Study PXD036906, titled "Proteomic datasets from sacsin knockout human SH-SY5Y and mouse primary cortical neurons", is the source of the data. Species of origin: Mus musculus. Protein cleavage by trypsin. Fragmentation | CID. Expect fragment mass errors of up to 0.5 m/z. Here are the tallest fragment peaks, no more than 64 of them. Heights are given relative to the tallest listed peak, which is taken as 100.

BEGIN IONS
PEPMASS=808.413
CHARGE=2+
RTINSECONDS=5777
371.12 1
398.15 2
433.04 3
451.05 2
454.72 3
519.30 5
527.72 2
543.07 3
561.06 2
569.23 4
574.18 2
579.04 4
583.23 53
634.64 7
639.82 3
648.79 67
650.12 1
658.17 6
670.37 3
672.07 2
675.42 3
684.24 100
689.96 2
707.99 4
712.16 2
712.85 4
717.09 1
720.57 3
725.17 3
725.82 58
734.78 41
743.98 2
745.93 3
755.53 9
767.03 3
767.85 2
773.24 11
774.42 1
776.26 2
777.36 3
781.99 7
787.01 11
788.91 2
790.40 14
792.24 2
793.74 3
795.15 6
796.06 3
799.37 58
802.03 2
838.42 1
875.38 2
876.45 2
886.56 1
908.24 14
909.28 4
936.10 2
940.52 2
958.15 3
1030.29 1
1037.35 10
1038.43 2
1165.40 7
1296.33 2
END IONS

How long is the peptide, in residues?
12 residues long.

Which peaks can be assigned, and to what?
- 433.04: y4-H2O
- 451.05: y4
- 543.07: b3
- 561.06: y5-H2O
- 579.04: y5
- 583.23: b8^2
- 648.79: b9^2
- 658.17: b4
- 684.24: b10^2
- 707.99: y6
- 725.82: b11-H2O^2
- 734.78: b11^2
- 777.36: b5-H2O
- 795.15: b5
- 796.06: b5 isotope
- 799.37: precursor-H2O^2
- 908.24: b6
- 909.28: b6 isotope
- 958.15: y8
- 1037.35: b7
- 1038.43: b7 isotope
- 1165.40: b8

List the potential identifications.
[TMT6plex]-LLSDHIEQMATE, probability 99%

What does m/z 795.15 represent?
At m/z 795.15: b5, corresponding to the first 5 residues (LLSDH), charge 1+.

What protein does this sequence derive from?
Uncharacterized protein KIAA0513 (Kiaa0513, Q8R0A7), residues 396 to 407 (shared; other genes: 1).